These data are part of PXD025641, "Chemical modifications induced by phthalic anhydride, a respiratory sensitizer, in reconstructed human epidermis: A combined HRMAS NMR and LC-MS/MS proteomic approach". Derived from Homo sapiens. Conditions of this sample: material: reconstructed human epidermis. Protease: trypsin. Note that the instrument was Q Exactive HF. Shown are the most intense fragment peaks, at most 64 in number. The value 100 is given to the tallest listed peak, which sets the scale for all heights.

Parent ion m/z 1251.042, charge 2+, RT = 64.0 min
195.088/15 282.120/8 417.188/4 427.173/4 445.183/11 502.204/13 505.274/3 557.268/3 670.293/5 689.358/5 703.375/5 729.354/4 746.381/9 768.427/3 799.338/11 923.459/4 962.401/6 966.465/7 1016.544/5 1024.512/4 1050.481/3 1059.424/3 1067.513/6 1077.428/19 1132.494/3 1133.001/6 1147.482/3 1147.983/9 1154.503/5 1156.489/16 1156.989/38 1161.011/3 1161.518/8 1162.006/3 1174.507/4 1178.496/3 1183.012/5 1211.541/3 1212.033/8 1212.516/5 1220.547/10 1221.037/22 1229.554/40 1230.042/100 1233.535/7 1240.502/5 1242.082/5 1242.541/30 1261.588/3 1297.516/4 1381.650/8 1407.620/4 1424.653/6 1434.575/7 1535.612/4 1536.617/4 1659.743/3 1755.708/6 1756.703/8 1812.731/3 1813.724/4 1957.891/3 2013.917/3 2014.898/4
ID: HGSYGPAEYDYGHTGYGPSGGSR[Deamidated]K
Posterior probability: 0.75
Interpreted peaks:
  505.274 y5
  689.358 y7 +PS
  746.381 y8 +G
  966.465 y10 +GY
  1067.513 y11 +T
  1261.588 y13 +GH
  1424.653 y14 +Y
  195.088 b2 +HG
  282.120 b3 +S
  445.183 b4 +Y
  502.204 b5 +G
  670.293 b7 +PA
  799.338 b8 +E
  962.401 b9 +Y
  1077.428 b10 +D
  1240.502 b11 +Y
  1297.516 b12 +G
  1434.575 b13 +H
  1535.612 b14 +T
  1755.708 b16 +GY
  1812.731 b17 +G
  729.354 y8-NH3
  1050.481 y11-NH3
  1407.620 y14-NH3
  427.173 b4-H2O
  1059.424 b10-H2O
  417.188 a4
  1536.617 b14 isotope
  1756.703 b16 isotope
  1813.724 b17 isotope